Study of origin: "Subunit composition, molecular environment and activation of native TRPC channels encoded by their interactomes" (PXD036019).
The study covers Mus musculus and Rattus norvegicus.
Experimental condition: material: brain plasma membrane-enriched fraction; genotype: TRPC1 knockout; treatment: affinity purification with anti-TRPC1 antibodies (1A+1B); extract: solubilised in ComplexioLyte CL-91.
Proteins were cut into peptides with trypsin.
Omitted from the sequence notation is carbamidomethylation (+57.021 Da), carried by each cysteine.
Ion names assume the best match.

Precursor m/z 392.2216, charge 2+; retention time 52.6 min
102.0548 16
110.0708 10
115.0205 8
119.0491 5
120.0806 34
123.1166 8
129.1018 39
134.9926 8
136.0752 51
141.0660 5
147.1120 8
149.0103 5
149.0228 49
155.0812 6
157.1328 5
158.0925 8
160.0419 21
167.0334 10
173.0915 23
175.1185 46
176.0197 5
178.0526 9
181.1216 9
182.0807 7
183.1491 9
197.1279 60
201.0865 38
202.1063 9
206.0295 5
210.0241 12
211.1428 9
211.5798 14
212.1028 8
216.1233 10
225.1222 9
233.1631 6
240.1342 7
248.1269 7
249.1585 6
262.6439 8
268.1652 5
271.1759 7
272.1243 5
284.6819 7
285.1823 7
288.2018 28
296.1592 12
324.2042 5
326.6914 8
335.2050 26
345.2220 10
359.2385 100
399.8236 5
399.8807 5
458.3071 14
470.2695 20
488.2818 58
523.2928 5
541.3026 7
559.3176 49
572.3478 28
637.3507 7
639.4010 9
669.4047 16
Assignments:
  102.0548 imm E
  158.0925 y1-NH3
  175.1185 y1
  197.1279 a2
  225.1222 b2
  268.1652 a3
  271.1759 y2-NH3
  272.1243 int AEA
  288.2018 y2
  296.1592 b3
  359.2385 y3
  470.2695 y4-H2O
  488.2818 y4
  541.3026 y5-H2O
  559.3176 y5
Proposed peptide: (pyro)-QLAEALR (confident, 98%)
Formula: C34H58N10O11 | Calculated mass: 782.4287 Da | Precursor mass error: -0.0 ppm | Bond coverage: 5 of 6 | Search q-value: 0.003 | Measured neutral mass: 782.429 Da | Residues whose order the peaks leave open: Q1-L2